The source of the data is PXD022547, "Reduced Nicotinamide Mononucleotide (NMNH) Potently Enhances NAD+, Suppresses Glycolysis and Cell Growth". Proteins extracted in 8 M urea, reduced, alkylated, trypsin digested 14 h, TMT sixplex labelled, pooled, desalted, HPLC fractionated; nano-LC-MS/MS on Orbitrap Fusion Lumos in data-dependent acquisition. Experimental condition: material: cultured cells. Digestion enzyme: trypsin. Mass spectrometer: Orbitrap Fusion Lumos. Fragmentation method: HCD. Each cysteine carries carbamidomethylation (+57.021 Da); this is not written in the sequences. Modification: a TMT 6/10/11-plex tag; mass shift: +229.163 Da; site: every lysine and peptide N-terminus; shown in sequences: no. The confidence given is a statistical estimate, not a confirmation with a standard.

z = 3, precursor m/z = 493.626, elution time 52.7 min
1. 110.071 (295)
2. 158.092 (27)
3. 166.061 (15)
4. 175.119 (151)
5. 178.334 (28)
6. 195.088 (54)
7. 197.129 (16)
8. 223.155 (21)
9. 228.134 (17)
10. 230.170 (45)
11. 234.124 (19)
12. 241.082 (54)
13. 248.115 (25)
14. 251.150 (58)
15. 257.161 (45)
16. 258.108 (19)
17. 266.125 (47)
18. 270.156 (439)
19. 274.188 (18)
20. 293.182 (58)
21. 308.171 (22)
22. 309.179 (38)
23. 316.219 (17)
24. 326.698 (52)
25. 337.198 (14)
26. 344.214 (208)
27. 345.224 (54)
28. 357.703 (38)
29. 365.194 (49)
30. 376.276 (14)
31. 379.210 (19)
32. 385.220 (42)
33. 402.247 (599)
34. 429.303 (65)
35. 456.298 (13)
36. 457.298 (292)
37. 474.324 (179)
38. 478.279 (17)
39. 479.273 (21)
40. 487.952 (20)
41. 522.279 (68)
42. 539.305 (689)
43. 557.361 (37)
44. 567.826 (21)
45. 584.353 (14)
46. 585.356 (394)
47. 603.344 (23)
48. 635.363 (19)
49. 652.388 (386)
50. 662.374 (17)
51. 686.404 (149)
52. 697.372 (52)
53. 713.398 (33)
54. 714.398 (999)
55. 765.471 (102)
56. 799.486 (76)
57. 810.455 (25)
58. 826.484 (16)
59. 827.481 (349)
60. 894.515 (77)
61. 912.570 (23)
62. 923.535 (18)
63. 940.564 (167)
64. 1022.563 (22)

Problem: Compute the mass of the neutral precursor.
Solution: 1477.856 Da, which is the difference m/z − 1.00728 multiplied by 3.

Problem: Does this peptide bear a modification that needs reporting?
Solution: None.

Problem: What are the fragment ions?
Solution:
110.07	imm. H
158.09	y1-NH3
175.12	y1
195.09	int. HG
223.16	int. LH-CO
228.13	int. GAV
230.17	intact tag
251.15	int. LH
257.16	y2-NH3
258.11	int. QE
266.13	int. HGA
270.16	y5++
274.19	y2
308.17	int. LHG
316.22	a1
326.70	y6++
344.21	b1
345.22	y3
365.19	int. HGAV
379.21	int. LHGA
385.22	y4-NH3
402.25	y4
429.30	a2
457.30	b2
487.95	prec-NH3+++
522.28	y5-NH3
539.31	y5
557.36	a3
567.83	b8++
585.36	b3
603.34	b9++
635.36	y6-NH3
652.39	y6
686.40	a4
697.37	b4-NH3
714.40	b4
765.47	y7
799.49	a5
810.46	b5-NH3
827.48	b5
894.52	y8
912.57	a6
923.54	b6-NH3
940.56	b6
1022.56	y9

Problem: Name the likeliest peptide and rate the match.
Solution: NLQEILHGAVR (confidence 0.99)

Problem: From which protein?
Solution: Epidermal growth factor receptor (EGFR, P00533), residues 139 to 149.

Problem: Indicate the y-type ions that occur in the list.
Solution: y1, y2, y3, y4, y5, y6, y7, y8 and y9.